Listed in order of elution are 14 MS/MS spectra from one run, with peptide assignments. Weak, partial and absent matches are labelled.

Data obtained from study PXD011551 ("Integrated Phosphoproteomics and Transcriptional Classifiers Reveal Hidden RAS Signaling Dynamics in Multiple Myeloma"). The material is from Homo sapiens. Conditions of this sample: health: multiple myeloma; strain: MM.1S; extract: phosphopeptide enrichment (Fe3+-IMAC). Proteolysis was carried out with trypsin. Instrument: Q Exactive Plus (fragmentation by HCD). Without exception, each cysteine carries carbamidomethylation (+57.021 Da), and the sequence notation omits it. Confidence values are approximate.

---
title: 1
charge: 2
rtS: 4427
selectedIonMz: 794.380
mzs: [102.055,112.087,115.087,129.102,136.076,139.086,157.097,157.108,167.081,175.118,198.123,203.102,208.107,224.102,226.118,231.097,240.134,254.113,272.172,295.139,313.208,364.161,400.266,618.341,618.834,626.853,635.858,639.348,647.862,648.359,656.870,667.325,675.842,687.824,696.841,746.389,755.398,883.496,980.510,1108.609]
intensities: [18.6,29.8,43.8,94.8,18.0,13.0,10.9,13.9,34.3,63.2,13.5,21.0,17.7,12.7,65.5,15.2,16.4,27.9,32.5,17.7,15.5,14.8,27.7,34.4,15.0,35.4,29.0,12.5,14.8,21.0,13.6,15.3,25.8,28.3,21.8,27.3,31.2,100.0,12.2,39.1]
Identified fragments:
  883.496 y(8)
  129.102 y(1)-H2O
  1108.609 y(10)
  112.087 imm. R-NH3
  400.266 y(3)
  102.055 imm. E
  295.139 b(4)-H2O
Best candidate: AGSPS[Phospho]PQPSGELPRK
How sure: 40%
Not ruled out: AGS[Phospho]PSPQPSGELPRK (15%)
Positional isomers that this scan does not fully resolve.
Precursor neutral mass: 1586.745 Da

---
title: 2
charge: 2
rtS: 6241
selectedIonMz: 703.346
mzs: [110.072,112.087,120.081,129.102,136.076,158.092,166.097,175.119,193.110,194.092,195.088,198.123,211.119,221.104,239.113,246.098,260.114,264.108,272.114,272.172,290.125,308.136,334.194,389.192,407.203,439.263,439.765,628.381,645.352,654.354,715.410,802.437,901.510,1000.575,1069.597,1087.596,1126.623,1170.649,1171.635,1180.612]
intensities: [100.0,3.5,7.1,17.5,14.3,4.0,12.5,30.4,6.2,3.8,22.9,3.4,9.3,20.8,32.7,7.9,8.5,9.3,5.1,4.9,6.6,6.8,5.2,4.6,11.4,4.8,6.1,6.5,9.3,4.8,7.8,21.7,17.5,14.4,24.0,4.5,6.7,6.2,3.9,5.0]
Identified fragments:
  110.072 imm. H
  239.113 b(2)
  175.119 y(1)
  1069.597 y(11)-H3PO4
  802.437 y(8)
  221.104 b(2)-H2O
  901.510 y(9)
  1000.575 y(10)
  407.203 b(4)-H3PO4
  211.119 a(2)
  715.410 y(7)
  308.136 b(3)-H3PO4
  628.381 y(6)
  1170.649 y(12)-H3PO4
  654.354 p-H3PO4^2
  158.092 y(1)-NH3
  112.087 imm. R-NH3
Best candidate: HTS[Phospho]VVSSGPSVLR
How sure: 98%
Bonds covered: 7 of 12; Precursor neutral mass: 1404.677 Da; Order not shown by the fragments: H1-T2, G8-L12

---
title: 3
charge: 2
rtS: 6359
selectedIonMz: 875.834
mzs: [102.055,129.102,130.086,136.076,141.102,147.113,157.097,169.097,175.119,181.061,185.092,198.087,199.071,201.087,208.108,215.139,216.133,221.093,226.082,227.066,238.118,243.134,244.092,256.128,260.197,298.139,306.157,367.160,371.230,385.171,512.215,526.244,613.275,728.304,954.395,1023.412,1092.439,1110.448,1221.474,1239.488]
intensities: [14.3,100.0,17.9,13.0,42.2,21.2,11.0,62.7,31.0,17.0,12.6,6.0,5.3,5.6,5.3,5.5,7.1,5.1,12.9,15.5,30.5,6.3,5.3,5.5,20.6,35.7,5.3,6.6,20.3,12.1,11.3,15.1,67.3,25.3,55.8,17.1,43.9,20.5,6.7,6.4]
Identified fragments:
  613.275 y(5)
  954.395 y(8)
  298.139 int PAE
  175.119 y(1)
  238.118 int SPA-H2O
  728.304 y(6)
  1110.448 y(10)-H3PO4
  1023.412 y(9)-H3PO4
  526.244 y(4)
  102.055 imm. E
  136.076 imm. Y
  385.171 int SPAE
  512.215 y(9)-H3PO4^2
  1239.488 y(11)-H3PO4
  256.128 int SPA
  306.157 y(2)
Best candidate: ASSPAESS[Phospho]PEDSGYMR
How sure: 98%
Bonds covered: 6 of 15; Precursor neutral mass: 1749.653 Da; Order not shown by the fragments: A1-S8, P9-E10, G13-Y14

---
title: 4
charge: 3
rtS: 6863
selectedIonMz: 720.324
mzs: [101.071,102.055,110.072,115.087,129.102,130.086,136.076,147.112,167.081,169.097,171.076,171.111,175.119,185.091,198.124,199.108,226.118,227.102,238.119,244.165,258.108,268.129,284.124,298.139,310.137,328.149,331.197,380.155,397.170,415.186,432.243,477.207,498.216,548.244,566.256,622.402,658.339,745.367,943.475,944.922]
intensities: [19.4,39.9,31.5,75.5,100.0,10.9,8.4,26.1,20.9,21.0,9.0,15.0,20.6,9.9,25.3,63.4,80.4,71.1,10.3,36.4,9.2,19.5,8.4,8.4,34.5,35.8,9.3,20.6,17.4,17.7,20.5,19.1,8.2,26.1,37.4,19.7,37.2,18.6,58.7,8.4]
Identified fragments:
  129.102 y(1)-H2O
  943.475 y(9)
  102.055 a(1)
  566.256 b(7)-H3PO4
  658.339 y(6)
  244.165 y(2)
  328.149 int PET
  310.137 int PET-H2O
  147.112 y(1)
  432.243 y(4)
  101.071 imm. Q
  745.367 y(7)
  130.086 y(1)-NH3
  331.197 y(3)
  258.108 b(3)
  298.139 int APE
Best candidate: EGAAS[Phospho]PAPETPQPTSPETSPK
How sure: 70%
Not ruled out: EGAASPAPET[Phospho]PQPTSPETSPK (20%)
Positional isomers that this scan does not fully resolve.
Precursor neutral mass: 2157.950 Da

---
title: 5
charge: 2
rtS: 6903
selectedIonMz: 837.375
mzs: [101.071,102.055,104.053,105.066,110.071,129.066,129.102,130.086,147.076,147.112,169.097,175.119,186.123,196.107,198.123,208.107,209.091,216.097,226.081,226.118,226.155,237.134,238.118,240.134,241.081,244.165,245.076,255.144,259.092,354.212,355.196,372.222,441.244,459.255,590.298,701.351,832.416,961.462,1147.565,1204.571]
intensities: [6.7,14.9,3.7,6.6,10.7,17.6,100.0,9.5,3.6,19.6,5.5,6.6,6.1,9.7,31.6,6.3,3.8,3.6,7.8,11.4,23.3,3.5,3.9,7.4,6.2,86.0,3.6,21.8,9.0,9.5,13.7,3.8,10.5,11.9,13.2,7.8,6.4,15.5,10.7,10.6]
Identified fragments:
  129.102 y(1)-H2O
  244.165 y(2)
  198.123 int QP-CO
  226.155 y(2)-H2O
  147.112 y(1)
  961.462 y(8)
  102.055 imm. E
  355.196 y(3)-NH3
  590.298 y(5)
  459.255 y(4)
  226.118 int QP
  1147.565 y(10)
  1204.571 y(11)
  441.244 y(4)-H2O
  130.086 y(1)-NH3
  354.212 y(3)-H2O
  259.092 int EE
  701.351 y(13)-H3PO4^2
  101.071 imm. Q
  832.416 y(7)
  241.081 int EE-H2O
  186.123 int KG
  372.222 y(3)
  104.053 imm. M
  147.076 a(2)
  216.097 int SQ
Best candidate: SSS[Phospho]KGSVEEIMSQPK
How sure: 85%
Not ruled out: S[Phospho]SSKGSVEEIMSQPK (5%); SS[Phospho]SKGSVEEIMSQPK (5%)
Positional isomers that this scan does not fully resolve.
Bonds covered: 9 of 14; Precursor neutral mass: 1672.735 Da; Order not shown by the fragments: S1-K4, S6-V7, E9-I10

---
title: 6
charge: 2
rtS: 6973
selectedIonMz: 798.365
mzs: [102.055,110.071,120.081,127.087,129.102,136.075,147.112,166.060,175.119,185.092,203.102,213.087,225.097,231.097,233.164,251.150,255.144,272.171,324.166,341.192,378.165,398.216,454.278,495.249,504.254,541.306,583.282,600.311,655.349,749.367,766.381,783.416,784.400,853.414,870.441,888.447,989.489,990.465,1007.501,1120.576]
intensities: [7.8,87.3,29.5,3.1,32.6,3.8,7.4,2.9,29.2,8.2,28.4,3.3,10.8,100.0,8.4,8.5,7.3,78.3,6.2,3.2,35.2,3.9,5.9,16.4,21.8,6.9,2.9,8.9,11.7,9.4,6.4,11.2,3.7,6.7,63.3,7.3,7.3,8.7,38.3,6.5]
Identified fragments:
  231.097 b(2)
  110.071 imm. H
  272.171 y(2)
  870.441 y(8)-H3PO4
  1007.501 y(9)-H3PO4
  378.165 b(3)
  120.081 imm. F
  175.119 y(1)
  203.102 a(2)
  504.254 y(9)-H3PO4^2
  655.349 y(6)-H3PO4
  783.416 y(7)-H3PO4
  225.097 int HS
  749.367 p-H3PO4^2
  251.150 int LH
  102.055 imm. E
  255.144 y(2)-NH3
  541.306 y(5)-H3PO4
  1120.576 y(10)-H3PO4
  454.278 y(4)-H3PO4
  398.216 int FLH
  213.087 b(2)-H2O
  341.192 y(3)-H3PO4
Best candidate: TEFLHSQNSLS[Phospho]PR
How sure: 98%
Bonds covered: 4 of 12; Precursor neutral mass: 1594.715 Da; Order not shown by the fragments: T1-E2, L4-S11

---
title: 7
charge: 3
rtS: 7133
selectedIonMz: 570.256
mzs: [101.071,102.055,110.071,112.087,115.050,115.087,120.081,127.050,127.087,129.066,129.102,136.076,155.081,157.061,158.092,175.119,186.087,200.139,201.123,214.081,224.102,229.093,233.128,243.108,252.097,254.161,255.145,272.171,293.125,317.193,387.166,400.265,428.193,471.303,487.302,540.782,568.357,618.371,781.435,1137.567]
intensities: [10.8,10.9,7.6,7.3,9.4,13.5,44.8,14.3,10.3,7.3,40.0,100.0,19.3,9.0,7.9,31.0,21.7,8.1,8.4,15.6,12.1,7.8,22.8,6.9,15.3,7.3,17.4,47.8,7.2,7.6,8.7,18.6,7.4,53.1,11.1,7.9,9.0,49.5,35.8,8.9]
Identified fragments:
  136.076 imm. Y
  471.303 y(4)
  618.371 y(5)
  272.171 y(2)
  120.081 imm. F
  781.435 y(6)
  175.119 y(1)
  186.087 int GQ
  155.081 int GP
  400.265 y(3)
  255.145 y(2)-NH3
  214.081 b(3)-H3PO4
  101.071 imm. Q
  127.087 int GP-CO
  115.050 int GG
  157.061 b(2)-H3PO4
  1137.567 y(11)
  200.139 int AK
  540.782 y(10)^2
  158.092 y(1)-NH3
  229.093 int GGGG
  112.087 imm. R-NH3
  254.161 y(2)-H2O
  243.108 int GGQ
Best candidate: SS[Phospho]GPYGGGGQYFAKPR
How sure: 65%
Not ruled out: S[Phospho]SGPYGGGGQYFAKPR (35%)
Positional isomers that this scan does not fully resolve.
Precursor neutral mass: 1707.746 Da

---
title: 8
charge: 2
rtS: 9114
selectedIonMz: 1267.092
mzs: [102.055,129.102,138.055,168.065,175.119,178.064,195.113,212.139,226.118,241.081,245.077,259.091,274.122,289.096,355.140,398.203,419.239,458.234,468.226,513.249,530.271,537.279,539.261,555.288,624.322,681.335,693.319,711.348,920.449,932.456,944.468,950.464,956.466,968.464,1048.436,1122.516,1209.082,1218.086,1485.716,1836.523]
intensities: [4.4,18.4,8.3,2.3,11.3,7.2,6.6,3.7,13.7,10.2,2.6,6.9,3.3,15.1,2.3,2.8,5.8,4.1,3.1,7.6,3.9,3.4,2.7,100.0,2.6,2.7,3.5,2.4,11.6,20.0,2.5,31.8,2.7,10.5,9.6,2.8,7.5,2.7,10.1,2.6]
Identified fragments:
  555.288 y(5)
  950.464 y(10)-H3PO4
  289.096 int CQ
  226.118 int QP
  175.119 y(1)
  1485.716 b(14)
  1048.436 y(10)
  513.249 b(4)-NH3
  195.113 int PP
  102.055 imm. E
  458.234 y(4)
  530.271 b(4)
  537.279 y(5)-H2O
  274.122 int LC
  1122.516 y(12)-H3PO4
  1218.086 p-H3PO4^2
  624.322 y(6)-H3PO4
  711.348 y(7)-H3PO4
Best candidate: KLCQPQSTGSLLGDPAASS[Phospho]PPGER
How sure: 85%
Bonds covered: 5 of 23; Precursor neutral mass: 2532.169 Da; Order not shown by the fragments: K1-Q4, P5-D14, P15-S19, P21-E23

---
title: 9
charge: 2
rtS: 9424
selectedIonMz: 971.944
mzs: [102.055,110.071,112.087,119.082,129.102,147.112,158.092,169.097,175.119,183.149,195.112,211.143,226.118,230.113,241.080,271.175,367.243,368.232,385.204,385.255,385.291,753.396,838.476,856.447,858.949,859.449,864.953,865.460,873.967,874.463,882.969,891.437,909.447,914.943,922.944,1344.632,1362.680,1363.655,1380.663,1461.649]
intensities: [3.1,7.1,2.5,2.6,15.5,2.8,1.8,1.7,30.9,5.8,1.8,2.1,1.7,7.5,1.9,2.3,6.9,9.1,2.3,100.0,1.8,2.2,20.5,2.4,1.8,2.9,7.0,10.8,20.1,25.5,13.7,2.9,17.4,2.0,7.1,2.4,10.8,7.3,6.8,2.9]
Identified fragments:
  385.255 y(3)
  175.119 y(1)
  838.476 y(7)
  368.232 y(3)-NH3
  230.113 b(2)
  922.944 p-H3PO4^2
  367.243 y(3)-H2O
  183.149 int PL-CO
  112.087 imm. R-NH3
  271.175 y(2)-NH3
  753.396 b(7)-H3PO4
  211.143 int PL
  158.092 y(1)-NH3
  226.118 int PQ
Best candidate: TQLS[Phospho]QGRSS[Phospho]PQLDPLR
How sure: 65%
Not ruled out: TQLSQGRS[Phospho]S[Phospho]PQLDPLR (10%); TQLS[Phospho]QGRS[Phospho]SPQLDPLR (10%)
Positional isomers that this scan does not fully resolve.
Precursor neutral mass: 1941.873 Da

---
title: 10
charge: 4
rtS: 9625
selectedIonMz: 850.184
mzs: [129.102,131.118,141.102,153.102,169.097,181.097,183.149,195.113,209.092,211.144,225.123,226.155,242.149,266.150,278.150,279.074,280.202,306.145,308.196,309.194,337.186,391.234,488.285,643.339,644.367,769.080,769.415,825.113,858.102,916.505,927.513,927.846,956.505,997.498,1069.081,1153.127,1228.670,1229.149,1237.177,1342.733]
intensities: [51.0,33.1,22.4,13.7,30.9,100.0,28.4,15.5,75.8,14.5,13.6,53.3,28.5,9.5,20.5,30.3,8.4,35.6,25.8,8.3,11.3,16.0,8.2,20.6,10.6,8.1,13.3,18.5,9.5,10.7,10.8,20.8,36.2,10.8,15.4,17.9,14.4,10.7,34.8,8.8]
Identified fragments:
  129.102 y(1)-H2O
  956.505 y(18)-H3PO4^2
  1237.177 y(24)-H3PO4^2
  242.149 b(2)
  643.339 y(6)
  1153.127 y(22)-H3PO4^2
  1069.081 y(20)-H3PO4^2
  225.123 b(2)-NH3
  997.498 y(9)-H3PO4
Best candidate: LQPT[Phospho]PPIPAPAPKPAAPPRPLDRES[Phospho]PGVENK
How sure: 60%
Precursor neutral mass: 3396.707 Da

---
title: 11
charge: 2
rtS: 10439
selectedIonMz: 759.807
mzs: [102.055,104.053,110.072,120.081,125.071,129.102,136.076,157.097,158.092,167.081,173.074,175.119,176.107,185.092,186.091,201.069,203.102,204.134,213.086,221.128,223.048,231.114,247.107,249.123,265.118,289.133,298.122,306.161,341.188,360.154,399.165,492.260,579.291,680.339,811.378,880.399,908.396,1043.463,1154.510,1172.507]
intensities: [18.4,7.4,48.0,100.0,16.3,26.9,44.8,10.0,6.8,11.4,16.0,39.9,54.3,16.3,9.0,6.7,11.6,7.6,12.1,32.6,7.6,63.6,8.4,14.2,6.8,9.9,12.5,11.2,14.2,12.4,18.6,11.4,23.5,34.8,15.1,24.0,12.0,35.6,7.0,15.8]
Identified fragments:
  120.081 imm. F
  231.114 b(2)-H2O
  136.076 imm. Y
  175.119 y(1)
  1043.463 y(9)-H3PO4
  680.339 y(6)
  221.128 a(2)
  880.399 y(8)-H3PO4
  579.291 y(5)
  102.055 imm. E
  1172.507 y(10)-H3PO4
  811.378 y(7)
  249.123 b(2)
  360.154 b(3)-H2O
  492.260 y(4)
  306.161 y(2)
  289.133 y(2)-NH3
  104.053 imm. M
  158.092 y(1)-NH3
Best candidate: FTEYS[Phospho]MTSSVMR
How sure: 99%
Bonds covered: 7 of 11; Precursor neutral mass: 1517.599 Da; Order not shown by the fragments: F1-T2, E3-S5, S9-V10

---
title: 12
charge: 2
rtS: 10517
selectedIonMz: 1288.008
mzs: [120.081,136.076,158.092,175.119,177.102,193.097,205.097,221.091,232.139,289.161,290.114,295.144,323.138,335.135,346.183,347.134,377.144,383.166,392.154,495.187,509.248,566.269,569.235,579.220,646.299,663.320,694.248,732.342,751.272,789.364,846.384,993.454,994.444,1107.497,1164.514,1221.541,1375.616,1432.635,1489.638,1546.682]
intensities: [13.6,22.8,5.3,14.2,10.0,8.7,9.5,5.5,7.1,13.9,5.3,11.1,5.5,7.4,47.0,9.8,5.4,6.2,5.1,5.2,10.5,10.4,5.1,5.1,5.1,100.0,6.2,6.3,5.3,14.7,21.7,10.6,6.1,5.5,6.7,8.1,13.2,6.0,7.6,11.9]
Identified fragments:
  663.320 y(7)
  346.183 y(4)
  136.076 imm. Y
  846.384 y(10)-H3PO4
  789.364 y(9)-H3PO4
  175.119 y(1)
  289.161 y(3)
  120.081 imm. F
  1375.616 y(16)-H3PO4
  1546.682 y(19)-H3PO4
  993.454 y(11)-H3PO4
  509.248 y(5)
  566.269 y(6)
  177.102 a(2)
  205.097 b(2)
  193.097 int GY-CO
  1221.541 y(14)-H3PO4
  335.135 int GYN
  232.139 y(2)
  1164.514 y(13)-H3PO4
  732.342 y(8)-H3PO4
  383.166 int PGGGN
  694.248 b(7)-NH3
  1432.635 y(17)-H3PO4
  221.091 int GY
  1107.497 y(12)-H3PO4
  377.144 b(4)
  158.092 y(1)-NH3
  751.272 b(8)-NH3
  646.299 y(7)-NH3
  392.154 int GYNG
  579.220 b(6)-H2O
Best candidate: GFGDGYNGYGGGPGGGNFGGS[Phospho]PGYGGGR
How sure: 99%
Bonds covered: 9 of 27; Precursor neutral mass: 2574.001 Da; Order not shown by the fragments: G1-F2, G3-D4, G5-S21

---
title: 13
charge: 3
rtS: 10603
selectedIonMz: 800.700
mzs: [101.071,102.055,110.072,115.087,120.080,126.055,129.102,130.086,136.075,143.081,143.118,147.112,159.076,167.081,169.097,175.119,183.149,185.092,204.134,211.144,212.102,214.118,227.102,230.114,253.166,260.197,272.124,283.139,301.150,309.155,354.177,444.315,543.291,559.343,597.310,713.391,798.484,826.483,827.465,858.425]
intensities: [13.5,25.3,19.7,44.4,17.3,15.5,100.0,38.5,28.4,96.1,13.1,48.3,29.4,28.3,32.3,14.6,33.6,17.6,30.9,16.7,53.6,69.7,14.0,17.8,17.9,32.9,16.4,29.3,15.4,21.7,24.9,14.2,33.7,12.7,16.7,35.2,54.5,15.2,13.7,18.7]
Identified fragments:
  129.102 y(1)-H2O
  143.081 b(2)
  214.118 b(3)
  212.102 int AAS-H2O
  147.112 y(1)
  115.087 a(2)
  130.086 y(1)-NH3
  260.197 y(2)
  102.055 imm. E
  354.177 b(5)-H2O
  858.425 y(8)-H3PO4
  230.114 int AAS
  272.124 int AAE
  301.150 int AAAS
  444.315 y(4)
  559.343 y(5)
Best candidate: AAAASAAEAGIATTGTEDS[Phospho]DDALLK
How sure: 80%
Precursor neutral mass: 2399.078 Da

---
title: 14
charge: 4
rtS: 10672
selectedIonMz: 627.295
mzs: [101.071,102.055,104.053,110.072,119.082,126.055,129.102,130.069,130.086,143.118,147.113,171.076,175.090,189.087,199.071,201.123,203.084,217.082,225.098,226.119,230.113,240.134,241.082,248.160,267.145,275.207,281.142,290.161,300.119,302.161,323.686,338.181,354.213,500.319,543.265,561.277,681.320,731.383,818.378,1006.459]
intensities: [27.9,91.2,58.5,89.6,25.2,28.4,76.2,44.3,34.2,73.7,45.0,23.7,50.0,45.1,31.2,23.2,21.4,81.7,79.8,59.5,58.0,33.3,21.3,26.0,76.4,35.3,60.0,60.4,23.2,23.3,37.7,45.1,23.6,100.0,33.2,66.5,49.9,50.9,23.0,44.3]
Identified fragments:
  102.055 imm. E
  110.072 imm. H
  225.098 b(2)
  129.102 y(1)-H2O
  561.277 b(6)-H3PO4
  281.142 b(6)-H3PO4^2
  230.113 y(4)-H2O^2
  731.383 b(8)-H3PO4
  681.320 y(6)
  338.181 b(3)
  147.113 y(1)
  1006.459 y(9)
  130.086 y(1)-NH3
  101.071 imm. Q
  248.160 y(2)
  818.378 y(7)
Best candidate: HSLPS[Phospho]GLGLSETQITSHGFDNTK
How sure: 90%
Bonds covered: 7 of 22; Precursor neutral mass: 2505.151 Da; Order not shown by the fragments: H1-S2, P4-I14, T15-S16, G18-N21